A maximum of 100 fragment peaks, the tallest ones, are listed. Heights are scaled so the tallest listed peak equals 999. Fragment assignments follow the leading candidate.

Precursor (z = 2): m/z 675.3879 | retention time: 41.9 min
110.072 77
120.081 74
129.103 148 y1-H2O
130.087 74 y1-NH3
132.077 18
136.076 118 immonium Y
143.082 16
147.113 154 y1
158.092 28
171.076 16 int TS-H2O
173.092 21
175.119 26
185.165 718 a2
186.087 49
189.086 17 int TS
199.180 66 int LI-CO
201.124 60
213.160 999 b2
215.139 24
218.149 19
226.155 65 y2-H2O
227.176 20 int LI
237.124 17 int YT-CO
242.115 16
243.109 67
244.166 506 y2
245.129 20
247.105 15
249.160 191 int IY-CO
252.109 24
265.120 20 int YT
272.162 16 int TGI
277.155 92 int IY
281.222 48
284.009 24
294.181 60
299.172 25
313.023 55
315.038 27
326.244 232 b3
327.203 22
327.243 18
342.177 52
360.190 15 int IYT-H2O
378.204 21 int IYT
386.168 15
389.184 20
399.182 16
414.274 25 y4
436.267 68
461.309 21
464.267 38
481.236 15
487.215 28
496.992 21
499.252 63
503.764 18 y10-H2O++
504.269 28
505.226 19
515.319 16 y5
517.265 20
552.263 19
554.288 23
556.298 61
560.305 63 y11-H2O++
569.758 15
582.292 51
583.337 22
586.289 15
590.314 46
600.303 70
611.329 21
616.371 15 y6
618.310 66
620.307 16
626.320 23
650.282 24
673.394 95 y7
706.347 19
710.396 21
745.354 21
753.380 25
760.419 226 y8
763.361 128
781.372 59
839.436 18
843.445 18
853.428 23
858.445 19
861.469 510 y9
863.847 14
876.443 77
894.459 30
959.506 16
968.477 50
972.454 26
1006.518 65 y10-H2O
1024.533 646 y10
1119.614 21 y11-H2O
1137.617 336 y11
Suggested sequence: VLIYTSGTTGIPK
Conf.: 99%
Mods: none | Calculated mass: 1348.7602 Da | Mass error: +0.8 ppm | Explained intensity: 71% | Taxon: Homo sapiens | Precursor neutral mass: 1348.761 Da | Order not shown by the fragments: V1-L2, G10-I11

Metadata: Sample source (organism): Homo sapiens. Fragmentation by HCD.